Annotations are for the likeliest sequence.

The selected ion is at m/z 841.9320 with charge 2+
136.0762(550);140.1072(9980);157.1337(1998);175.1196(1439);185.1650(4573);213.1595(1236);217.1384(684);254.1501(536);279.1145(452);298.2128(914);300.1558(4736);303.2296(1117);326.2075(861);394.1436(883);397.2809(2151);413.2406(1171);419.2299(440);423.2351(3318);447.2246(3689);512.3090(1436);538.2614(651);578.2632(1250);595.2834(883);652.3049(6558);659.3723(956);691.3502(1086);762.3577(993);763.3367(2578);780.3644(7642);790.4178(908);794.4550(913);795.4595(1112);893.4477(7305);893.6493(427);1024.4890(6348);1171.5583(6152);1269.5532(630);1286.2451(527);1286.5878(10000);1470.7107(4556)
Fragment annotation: 175.1196 [y1], 185.1650 [a2], 213.1595 [b2], 279.1145 [internal-FM], 298.2128 [internal-IK(prop)], 300.1558 [internal-K(prop)D], 394.1436 [internal-DFM], 397.2809 [b3], 413.2406 [internal-IK(prop)D], 423.2351 [y3], 447.2246 [y8²⁺], 512.3090 [b4], 538.2614 [y4], 578.2632 [internal-K(prop)DFM], 595.2834 [y5], 652.3049 [y6], 659.3723 [b5], 762.3577 [y7-H2O], 763.3367 [y7-NH3], 780.3644 [y7], 790.4178 [b6], 893.4477 [y8], 1024.4890 [y9], 1171.5583 [y10], 1269.5532 [y11-NH3], 1286.5878 [y11], 1470.7107 [y12]
Proposed sequence: VIK(prop)DFMIQGGDFTR [90%]
Modified residues: propionylation on K3
Monoisotopic mass: 1681.8498 Da
Bonds covered: 11 of 13
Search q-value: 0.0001
From protein: Peptidyl-prolyl cis-trans isomerase B (PPIB, P23284)
Protein positions: 96-109
Species: Homo sapiens

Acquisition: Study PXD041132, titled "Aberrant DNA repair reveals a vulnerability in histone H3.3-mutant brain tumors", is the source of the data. Sample organism: Homo sapiens. Conditions of this sample: strain: U2OS; material: cells (histone gel bands from total extract). The sample was digested using trypsin. Fragmentation: HCD; instrument: Q Exactive HF.